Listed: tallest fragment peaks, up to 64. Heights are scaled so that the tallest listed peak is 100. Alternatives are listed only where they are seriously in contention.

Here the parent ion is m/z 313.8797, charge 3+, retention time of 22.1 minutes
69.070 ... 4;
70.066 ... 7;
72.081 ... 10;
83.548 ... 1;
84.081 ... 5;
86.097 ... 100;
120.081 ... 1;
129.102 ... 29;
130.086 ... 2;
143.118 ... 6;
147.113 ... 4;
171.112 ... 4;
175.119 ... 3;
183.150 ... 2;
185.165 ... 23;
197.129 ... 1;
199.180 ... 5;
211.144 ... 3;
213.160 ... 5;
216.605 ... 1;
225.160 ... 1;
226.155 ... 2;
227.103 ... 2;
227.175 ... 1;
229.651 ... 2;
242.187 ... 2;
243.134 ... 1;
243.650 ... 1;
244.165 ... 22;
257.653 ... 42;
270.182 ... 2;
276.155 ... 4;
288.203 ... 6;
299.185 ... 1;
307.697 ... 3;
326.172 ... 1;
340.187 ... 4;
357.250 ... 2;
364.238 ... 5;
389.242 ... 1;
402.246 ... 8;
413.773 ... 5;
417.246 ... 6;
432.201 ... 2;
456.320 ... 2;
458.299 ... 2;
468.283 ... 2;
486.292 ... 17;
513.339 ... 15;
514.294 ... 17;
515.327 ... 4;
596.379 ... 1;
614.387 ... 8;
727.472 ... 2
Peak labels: immonium L/I 86.097, y1-H2O 129.102, a2 185.165, y4 486.292, immonium V 72.081, y5 614.387, immonium P 70.066, b2 213.160, immonium K-NH3 84.081, y7(2+) 413.773, y6(2+) 364.238, y1 147.113, int(PEL) 340.187, y5(2+) 307.697, y1-NH3 130.086, int(KP) 226.155, int(PE) 227.103, y2-H2O 242.187, y4-H2O 468.283, y6 727.472, y5-NH3(2+) 299.185, y4(2+) 243.650, y5-H2O 596.379, y3 389.242, int(EL) 243.134
Proposed peptide: IVIKPELK
Confidence: 0.40
Other possibilities: IVIPKELK [0.35]
These differ by one swap of neighbours.
Precursor neutral mass: 938.617 Da

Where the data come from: Organism of origin: Psylliodes chrysocephalus. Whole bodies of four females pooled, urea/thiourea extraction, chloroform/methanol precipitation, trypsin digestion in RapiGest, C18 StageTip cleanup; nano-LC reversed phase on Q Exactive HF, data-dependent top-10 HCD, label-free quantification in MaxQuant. Sample conditions: material: whole body, adult females (pool of 4). Digest: trypsin. These are HCD spectra.